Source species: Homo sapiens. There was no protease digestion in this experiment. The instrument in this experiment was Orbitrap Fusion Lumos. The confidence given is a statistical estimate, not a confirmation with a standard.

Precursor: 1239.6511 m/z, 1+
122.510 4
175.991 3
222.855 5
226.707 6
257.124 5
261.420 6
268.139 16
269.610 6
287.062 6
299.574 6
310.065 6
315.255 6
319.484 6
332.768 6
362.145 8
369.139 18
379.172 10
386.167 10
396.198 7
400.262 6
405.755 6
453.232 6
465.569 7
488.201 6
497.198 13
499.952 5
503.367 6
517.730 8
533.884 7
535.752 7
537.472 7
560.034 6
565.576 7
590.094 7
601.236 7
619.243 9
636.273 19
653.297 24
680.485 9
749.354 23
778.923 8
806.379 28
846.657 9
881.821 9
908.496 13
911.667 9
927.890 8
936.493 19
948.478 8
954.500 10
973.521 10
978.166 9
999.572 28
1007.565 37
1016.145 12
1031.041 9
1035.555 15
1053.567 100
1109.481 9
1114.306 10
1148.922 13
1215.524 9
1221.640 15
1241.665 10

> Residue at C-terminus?
Tryptophan, symbol W.

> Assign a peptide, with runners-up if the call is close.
{"[Gln->pyro-Glu]-QEQQRLGLVW": "confident"}

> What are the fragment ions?
999.572 (y8) | 369.139 (b3) | 497.198 (b4) | 653.297 (b5) | 936.493 (b8) | 1035.555 (b9) | 636.273 (b5-NH3) | 749.354 (b6-NH3) | 806.379 (b7-NH3) | 908.496 (a8) | 1007.565 (a9) | 1221.640 (precursor-H2O) | 386.167 (int(EQQ))

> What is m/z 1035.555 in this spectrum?
Ion b9 is the peak at m/z 1035.555: the first 9 residues (QEQQRLGLV), charge 1+.

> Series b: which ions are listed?
b3, b4, b5, b8 and b9.

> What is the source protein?
Laminin subunit alpha-5 (LAMA5, O15230), residues 2578 to 2587.

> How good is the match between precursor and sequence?
Compared with the calculated m/z (1239.6480), the error amounts to +2.5 ppm.